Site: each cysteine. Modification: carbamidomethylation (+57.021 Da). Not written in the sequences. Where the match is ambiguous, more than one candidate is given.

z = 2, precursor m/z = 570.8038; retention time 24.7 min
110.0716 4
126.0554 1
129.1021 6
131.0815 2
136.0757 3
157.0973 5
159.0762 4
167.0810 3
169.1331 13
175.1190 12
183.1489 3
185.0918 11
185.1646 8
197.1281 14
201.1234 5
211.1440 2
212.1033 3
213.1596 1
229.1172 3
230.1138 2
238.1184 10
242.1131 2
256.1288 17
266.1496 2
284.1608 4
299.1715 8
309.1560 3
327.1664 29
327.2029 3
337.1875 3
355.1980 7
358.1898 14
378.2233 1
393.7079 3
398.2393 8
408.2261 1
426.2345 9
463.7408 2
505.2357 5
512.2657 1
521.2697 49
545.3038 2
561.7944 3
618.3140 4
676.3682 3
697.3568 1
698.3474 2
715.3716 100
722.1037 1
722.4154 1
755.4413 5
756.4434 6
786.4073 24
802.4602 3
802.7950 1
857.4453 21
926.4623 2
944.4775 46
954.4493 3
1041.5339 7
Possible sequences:
  VPSAAPLSQDR, probability 99%
Modifications: none
Molecular formula: C48H81N15O17
Calculated monoisotopic mass: 1139.5935 Da
Precursor mass error: -0.4 ppm
Share of listed intensity explained: 88%
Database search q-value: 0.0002
Measured neutral mass: 1139.593 Da
Residues the ladder does not order: S8-D10
Fragment matches:
m/z 175.1190: y1
m/z 505.2357: y4
m/z 618.3140: y5
m/z 715.3716: y6
m/z 358.1898: y6^2
m/z 786.4073: y7
m/z 393.7079: y7^2
m/z 857.4453: y8
m/z 944.4775: y9
m/z 1041.5339: y10
m/z 521.2697: y10^2
m/z 197.1281: b2
m/z 284.1608: b3
m/z 355.1980: b4
m/z 426.2345: b5
m/z 697.3568: y6-H2O
m/z 698.3474: y6-NH3
m/z 926.4623: y9-H2O
m/z 463.7408: y9-H2O^2
m/z 512.2657: y10-H2O^2
m/z 266.1496: b3-H2O
m/z 337.1875: b4-H2O
m/z 408.2261: b5-H2O
m/z 169.1331: a2
m/z 327.2029: a4
m/z 398.2393: a5
m/z 561.7944: parent-H2O^2
m/z 131.0815: int. SA-CO
m/z 157.0973: int. PS-CO
m/z 159.0762: int. SA
m/z 167.0810: int. PS-H2O
m/z 183.1489: int. PL-CO
m/z 185.0918: int. PS
m/z 201.1234: int. LS
m/z 211.1440: int. PL
m/z 212.1033: int. SAA-H2O
m/z 230.1138: int. SAA
m/z 238.1184: int. PSA-H2O
m/z 256.1288: int. PSA
m/z 327.1664: int. PSAA

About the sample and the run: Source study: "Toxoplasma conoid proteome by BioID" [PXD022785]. Species sampled: Toxoplasma gondii RH. The sample: strain: RH Δku80 TATi; material: tachyzoites; treatment: biotin; dose: 150 µM; time: 24 h; medium: ED1 medium in human foreskin fibroblasts; extract: streptavidin pulldown. The proteins were cleaved with trypsin. Tandem mass spectra were obtained on Q Exactive.